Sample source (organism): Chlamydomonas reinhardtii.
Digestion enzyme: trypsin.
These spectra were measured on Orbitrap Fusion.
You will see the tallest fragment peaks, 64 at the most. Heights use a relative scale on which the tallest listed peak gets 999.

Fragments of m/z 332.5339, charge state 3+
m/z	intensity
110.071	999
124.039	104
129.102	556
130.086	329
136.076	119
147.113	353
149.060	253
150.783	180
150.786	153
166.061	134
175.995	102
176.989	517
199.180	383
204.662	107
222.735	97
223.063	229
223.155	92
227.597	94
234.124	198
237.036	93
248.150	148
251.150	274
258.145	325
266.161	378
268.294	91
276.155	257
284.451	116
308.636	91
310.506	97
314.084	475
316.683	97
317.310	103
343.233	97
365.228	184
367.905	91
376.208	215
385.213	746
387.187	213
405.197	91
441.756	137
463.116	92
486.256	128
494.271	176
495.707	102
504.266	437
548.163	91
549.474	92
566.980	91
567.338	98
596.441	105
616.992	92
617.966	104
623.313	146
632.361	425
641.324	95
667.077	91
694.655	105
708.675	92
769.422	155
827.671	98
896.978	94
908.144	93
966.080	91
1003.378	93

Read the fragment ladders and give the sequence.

Precursor m/z 332.5339, charge 3+, neutral mass 994.580 Da.

y series from the C-terminal end, starting value H2O + H+ (19.018):
y1 147.113: +128.095 = K
y2 276.155: +129.042 = E
y3 405.197: +129.042 = E
y4 504.266: +99.069 = V
y5 632.361: +128.095 = K
y6 769.422: +137.061 = H
MH+ exceeds the last y ion by 226.17, corresponding to perhaps L/I + L/I

That gives (226.17 Da)HKVEEK; these steps do not settle the rest.

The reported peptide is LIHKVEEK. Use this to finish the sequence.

226.17 Da is LI, whose residues add up to 226.168.
The whole peptide comes to 994.581 Da, against 994.580 measured.

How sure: confident, 99%
Annotation: 110.071: imm. H, 129.102: y1-H2O, 130.086: y1-NH3, 147.113: y1, 199.180: a2, 223.155: internal-IH-CO, 251.150: internal-IH, 258.145: y2-H2O, 266.161: internal-HK, 276.155: y2, 316.683: y5²⁺, 365.228: internal-HKV, 376.208: y6-H2O²⁺, 385.213: y6²⁺, 387.187: y3-H2O, 405.197: y3, 441.756: y7²⁺, 486.256: y4-H2O, 494.271: internal-HKVE, 504.266: y4, 632.361: y5, 769.422: y6